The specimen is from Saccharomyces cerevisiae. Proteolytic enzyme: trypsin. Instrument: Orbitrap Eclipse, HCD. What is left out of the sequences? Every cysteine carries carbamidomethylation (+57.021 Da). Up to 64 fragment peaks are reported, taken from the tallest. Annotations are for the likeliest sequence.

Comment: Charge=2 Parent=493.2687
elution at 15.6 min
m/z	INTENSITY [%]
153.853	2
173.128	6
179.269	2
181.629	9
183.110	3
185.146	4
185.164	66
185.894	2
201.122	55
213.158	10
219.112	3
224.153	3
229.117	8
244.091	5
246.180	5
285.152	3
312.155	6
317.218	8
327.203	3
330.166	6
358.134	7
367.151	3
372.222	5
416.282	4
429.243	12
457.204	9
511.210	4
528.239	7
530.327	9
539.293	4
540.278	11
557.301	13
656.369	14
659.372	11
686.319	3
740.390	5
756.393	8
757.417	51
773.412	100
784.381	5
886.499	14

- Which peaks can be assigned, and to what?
  201.122,a2+
229.117,b2+
285.152,int(VQG)
312.155,b3-H2O+
330.166,b3+
372.222,y3+
429.243,y4+
540.278,y5-NH3+
656.369,y6+
740.390,y7-NH3+
757.417,y7+

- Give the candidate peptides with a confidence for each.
  DITVQGPQK
Confidence: almost certain, 99%

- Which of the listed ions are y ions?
  y3, y4, y6 and y7.

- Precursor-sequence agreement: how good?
  The theoretical value, m/z 493.2693, yields a relative error of -1.2 ppm.